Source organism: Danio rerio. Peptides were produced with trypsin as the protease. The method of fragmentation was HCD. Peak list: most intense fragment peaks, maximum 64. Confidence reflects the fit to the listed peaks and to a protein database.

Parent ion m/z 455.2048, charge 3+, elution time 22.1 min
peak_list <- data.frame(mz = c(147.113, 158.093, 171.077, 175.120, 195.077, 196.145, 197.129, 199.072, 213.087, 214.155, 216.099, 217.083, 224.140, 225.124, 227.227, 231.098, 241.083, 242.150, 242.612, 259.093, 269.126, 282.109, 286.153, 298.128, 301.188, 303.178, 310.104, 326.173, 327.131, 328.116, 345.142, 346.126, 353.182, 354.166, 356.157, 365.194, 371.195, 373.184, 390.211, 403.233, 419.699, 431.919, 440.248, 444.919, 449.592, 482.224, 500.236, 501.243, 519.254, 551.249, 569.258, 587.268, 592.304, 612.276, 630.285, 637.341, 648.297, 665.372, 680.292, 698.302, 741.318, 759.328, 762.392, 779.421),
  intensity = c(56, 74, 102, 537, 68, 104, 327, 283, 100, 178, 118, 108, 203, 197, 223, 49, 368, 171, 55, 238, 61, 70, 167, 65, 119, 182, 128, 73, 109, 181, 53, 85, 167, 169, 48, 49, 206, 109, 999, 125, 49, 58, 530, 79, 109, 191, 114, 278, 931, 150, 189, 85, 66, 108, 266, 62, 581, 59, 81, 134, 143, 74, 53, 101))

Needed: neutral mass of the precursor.
1362.593 Da, which is the difference m/z − 1.00728 multiplied by 3.

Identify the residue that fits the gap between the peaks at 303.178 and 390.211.
A gap of 87.033 fits serine (S), residue mass 87.032.

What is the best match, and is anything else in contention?
QLEESEEESQR - firm

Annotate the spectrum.
175.120  y1
303.178  y2
390.211  y3
519.254  y4
648.297  y5
242.150  b2
371.195  b3
500.236  b4
587.268  b5
158.093  y1-NH3
286.153  y2-NH3
373.184  y3-NH3
501.243  y4-H2O
630.285  y5-H2O
759.328  y6-H2O
224.140  b2-H2O
225.124  b2-NH3
353.182  b3-H2O
354.166  b3-NH3
482.224  b4-H2O
569.258  b5-H2O
698.302  b6-H2O
214.155  a2
199.072  internal ES-H2O
216.099  internal SQ
217.083  internal ES
231.098  internal EE-CO
241.083  internal EE-H2O
259.093  internal EE
327.131  internal ESQ-H2O
328.116  internal EES-H2O
345.142  internal ESQ
346.126  internal EES

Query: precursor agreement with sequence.
The error is +1.9 ppm relative to the theoretical m/z of 455.2039.

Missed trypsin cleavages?
No site was missed.

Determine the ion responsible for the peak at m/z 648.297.
The signal at m/z 648.297 corresponds to y5, namely the last 5 residues (EESQR), charge 1+.

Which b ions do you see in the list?
b2, b3, b4 and b5.